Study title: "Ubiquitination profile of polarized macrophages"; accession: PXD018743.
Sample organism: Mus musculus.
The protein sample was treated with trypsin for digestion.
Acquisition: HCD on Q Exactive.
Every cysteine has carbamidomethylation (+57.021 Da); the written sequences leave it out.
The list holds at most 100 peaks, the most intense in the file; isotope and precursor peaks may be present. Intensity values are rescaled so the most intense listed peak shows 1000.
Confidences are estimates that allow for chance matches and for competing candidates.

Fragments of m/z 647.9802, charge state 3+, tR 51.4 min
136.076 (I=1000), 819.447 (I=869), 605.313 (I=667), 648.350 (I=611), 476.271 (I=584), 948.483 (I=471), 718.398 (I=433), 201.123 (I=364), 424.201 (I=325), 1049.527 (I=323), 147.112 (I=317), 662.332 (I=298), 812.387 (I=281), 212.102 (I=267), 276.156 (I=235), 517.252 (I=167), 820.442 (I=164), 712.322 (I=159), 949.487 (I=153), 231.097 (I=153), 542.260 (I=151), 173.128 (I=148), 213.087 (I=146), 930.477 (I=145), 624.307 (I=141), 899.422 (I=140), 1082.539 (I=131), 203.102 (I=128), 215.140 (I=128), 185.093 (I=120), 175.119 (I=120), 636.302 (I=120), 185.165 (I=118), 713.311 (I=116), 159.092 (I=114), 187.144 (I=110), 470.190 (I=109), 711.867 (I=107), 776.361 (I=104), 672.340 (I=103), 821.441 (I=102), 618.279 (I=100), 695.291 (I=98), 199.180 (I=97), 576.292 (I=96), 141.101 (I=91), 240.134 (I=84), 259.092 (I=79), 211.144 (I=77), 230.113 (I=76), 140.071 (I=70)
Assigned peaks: 136.076 = Y immonium, 819.447 = y7+, 605.313 = y5+, 476.271 = y4+, 948.483 = y8+, 718.398 = y6+, 201.123 = int SI, 1049.527 = y9+, 147.112 = y1+, 212.102 = b2-H2O+, 276.156 = y2+, 712.322 = b5-H2O+, 949.487 = y8+ M+1, 231.097 = int TE, 173.128 = int SI-CO, 213.087 = b2-NH3+, 930.477 = y8-H2O+, 203.102 = int TE-CO, 215.140 = int TL, 636.302 = int EK(gg)YT, 713.311 = b5-NH3+, 187.144 = int TL-CO, 470.190 = b4-H2O+, 259.092 = int EE, 230.113 = b2+
Peptide matches:
1. QTEEK(gg)YTETLESIEK [high]
Calculated mass: 1940.9215 Da
Mass error: -1.4 ppm
Organism: Mus musculus
Measured neutral mass: 1940.919 Da
Order not fixed by the main ion series: Q1-T2, E3-Y6, S12-I13